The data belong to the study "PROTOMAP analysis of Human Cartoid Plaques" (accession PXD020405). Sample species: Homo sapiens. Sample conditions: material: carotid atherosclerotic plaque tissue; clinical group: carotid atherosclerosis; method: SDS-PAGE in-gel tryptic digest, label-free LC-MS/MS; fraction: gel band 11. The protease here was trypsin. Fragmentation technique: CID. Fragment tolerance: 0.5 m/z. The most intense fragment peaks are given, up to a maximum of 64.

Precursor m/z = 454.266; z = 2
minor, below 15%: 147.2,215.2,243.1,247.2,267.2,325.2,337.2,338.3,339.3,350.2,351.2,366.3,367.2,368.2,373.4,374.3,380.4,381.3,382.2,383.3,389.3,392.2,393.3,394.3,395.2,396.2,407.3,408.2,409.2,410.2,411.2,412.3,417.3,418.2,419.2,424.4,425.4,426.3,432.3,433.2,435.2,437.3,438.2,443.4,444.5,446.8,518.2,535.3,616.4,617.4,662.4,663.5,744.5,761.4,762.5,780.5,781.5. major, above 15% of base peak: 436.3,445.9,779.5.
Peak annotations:
y3: 373.4
y5: 616.4
y5 iso1: 617.4
y6: 779.5
y6 iso1: 780.5
ID: KYNELLK (weak)